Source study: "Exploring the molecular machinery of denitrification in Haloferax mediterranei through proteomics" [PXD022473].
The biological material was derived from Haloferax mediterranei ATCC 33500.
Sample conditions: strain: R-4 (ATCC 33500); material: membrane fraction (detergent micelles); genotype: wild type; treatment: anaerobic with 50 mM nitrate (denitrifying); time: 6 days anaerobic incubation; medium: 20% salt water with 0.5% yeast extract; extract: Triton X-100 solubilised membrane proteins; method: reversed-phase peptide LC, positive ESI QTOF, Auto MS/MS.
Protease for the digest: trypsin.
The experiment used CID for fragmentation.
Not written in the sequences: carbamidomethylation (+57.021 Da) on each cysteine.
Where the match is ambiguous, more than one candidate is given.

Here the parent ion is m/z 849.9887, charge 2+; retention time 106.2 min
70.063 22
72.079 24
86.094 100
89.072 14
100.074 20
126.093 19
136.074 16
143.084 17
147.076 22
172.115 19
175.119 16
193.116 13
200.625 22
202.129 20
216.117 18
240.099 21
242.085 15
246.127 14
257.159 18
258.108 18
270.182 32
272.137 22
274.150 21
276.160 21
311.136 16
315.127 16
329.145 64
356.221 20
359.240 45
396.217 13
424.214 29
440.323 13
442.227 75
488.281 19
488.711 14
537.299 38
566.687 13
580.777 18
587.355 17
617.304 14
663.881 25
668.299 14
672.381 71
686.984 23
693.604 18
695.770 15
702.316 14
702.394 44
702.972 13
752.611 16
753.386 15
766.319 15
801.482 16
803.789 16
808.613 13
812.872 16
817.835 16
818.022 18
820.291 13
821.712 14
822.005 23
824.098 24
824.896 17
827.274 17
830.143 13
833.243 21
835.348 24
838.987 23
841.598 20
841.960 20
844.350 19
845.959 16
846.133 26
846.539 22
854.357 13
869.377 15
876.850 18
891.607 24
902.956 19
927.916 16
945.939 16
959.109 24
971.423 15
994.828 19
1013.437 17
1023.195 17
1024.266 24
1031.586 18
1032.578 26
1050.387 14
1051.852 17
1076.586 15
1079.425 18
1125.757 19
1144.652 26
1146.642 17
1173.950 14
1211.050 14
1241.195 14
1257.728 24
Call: EQAILLTELTVELAR (prob. 99%)
Modified residues: none
Monoisotopic mass: 1697.9564 Da
Precursor mass error: +3.8 ppm
Intensity explained: 26%
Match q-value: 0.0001
Protein: Carboxypeptidase Q (iap, I3R2R8)
Organism: Haloferax mediterranei
Precursor neutral mass: 1697.963 Da
Residues whose order the peaks leave open: E1-Q2, T7-E8, L9-T10, L13-A14
Peak annotations:
72.079,immonium V
86.094,immonium L/I
175.119,y1
240.099,b2-H2O
258.108,b2
311.136,b3-H2O
329.145,b3
359.240,y3
424.214,b4-H2O
442.227,b4
488.281,y4
537.299,b5-H2O
587.355,y5
801.482,y7
1031.586,y9
1144.652,y10
1257.728,y11